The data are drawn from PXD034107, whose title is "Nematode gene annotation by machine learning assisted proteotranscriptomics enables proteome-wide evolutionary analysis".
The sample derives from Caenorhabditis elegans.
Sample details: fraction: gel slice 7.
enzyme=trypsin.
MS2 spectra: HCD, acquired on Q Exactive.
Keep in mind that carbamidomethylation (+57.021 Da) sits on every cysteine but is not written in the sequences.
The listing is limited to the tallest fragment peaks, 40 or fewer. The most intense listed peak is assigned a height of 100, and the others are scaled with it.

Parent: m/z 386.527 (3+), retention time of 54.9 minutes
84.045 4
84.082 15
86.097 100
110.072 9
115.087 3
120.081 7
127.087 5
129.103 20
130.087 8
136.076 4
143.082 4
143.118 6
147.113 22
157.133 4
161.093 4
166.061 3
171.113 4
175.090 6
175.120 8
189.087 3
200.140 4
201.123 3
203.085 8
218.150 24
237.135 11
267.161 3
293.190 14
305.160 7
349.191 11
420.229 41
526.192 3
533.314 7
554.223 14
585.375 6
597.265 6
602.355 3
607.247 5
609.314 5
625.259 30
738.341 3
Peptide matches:
1) VHSDDAIAMAK (prob. 0.99)
Modified residues: none
Theoretical neutral mass: 1156.5547 Da
Bond coverage: 7 of 10
Species: Caenorhabditis elegans
Residues the ladder does not order: V1-H2, S3-D5
Ion assignments:
86.097 imm(L/I)
420.229 y4+
625.259 b6+
218.150 y2+
147.113 y1+
129.103 y1-H2O+
84.082 imm(K-NH3)
554.223 b5+
237.135 b2+
349.191 y3+
110.072 imm(H)
130.087 y1-NH3+
203.085 int. AM
533.314 y5+
175.090 int. AM-CO
597.265 a6+
607.247 b6-H2O+
200.140 y2-H2O+
267.161 y5++
201.123 y2-NH3+
738.341 b7+